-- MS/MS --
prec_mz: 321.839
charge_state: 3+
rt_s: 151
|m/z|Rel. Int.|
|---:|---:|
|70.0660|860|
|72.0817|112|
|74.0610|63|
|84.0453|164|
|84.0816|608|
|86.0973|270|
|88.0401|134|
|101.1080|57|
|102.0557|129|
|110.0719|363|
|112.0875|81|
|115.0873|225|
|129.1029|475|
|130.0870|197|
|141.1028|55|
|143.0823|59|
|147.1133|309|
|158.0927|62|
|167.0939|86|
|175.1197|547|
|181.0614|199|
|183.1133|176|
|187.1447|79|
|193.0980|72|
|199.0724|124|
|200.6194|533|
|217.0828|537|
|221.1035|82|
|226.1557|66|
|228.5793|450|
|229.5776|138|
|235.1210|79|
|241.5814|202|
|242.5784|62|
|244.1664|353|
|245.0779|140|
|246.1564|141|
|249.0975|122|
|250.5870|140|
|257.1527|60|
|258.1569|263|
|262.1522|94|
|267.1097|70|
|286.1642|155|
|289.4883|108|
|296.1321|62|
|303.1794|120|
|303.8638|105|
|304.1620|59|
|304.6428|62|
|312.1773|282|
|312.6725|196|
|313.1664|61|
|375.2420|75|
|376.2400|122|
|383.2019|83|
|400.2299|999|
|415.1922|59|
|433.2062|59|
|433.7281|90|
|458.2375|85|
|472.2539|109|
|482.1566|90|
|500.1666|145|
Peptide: PHEKPEAR, about even
Measured neutral mass: 962.495 Da
Labelled peaks: Imm-P at 70.0660 | Imm-E-H2O at 84.0453 | Imm-K-NH3 at 84.0816 | Imm-K at 101.1080 | Imm-E at 102.0557 | Imm-H at 110.0719 | Imm-R-NH3 at 112.0875 | y1-NH3 at 158.0927 | y1 at 175.1197 | b2 at 235.1210 | y2 at 246.1564 | y7(3+) at 289.4883 | y7(2+) at 433.7281 | y4 at 472.2539

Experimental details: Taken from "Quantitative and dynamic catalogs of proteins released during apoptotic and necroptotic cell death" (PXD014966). organism=Homo sapiens. Sample conditions: time: 1 h; method: label-free. Protease for the digest: trypsin. Peptide fragmentation: HCD.